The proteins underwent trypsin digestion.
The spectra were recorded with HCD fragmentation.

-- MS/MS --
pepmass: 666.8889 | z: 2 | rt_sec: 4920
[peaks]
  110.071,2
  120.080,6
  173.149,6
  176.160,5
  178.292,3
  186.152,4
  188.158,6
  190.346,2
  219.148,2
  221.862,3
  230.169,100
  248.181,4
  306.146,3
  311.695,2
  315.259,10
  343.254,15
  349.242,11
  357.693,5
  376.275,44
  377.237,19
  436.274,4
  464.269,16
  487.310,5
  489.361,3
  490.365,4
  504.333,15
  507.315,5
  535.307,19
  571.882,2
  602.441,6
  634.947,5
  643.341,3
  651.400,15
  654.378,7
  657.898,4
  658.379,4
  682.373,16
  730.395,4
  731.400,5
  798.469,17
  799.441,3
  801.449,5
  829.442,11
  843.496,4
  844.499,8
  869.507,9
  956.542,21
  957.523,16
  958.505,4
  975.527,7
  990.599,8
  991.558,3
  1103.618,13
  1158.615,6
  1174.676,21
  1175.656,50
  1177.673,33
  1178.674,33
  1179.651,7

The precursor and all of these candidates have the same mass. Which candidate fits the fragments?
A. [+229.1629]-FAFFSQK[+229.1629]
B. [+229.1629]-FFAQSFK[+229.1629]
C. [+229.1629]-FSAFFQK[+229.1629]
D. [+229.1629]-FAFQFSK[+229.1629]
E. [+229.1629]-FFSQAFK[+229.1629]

Option C: [+229.1629]-FSAFFQK[+229.1629]. Matches among the b and y ions: 5 for A, 3 for B, 11 for C, 3 for D and 3 for E.

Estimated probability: 99%
What each peak is: intact tag (230.169) | y1 (376.275) | y6 (956.542) | b1 (377.237) | b3 (535.307) | y4 (798.469) | b4 (682.373) | b2 (464.269) | y3 (651.400) | y2 (504.333) | a1 (349.242) | b5 (829.442) | y5 (869.507) | a4 (654.378) | imm. F (120.080) | a3 (507.315) | a5 (801.449) | y2-NH3 (487.310) | p-NH3++ (658.379) | a2 (436.274) | internal SAF (306.146)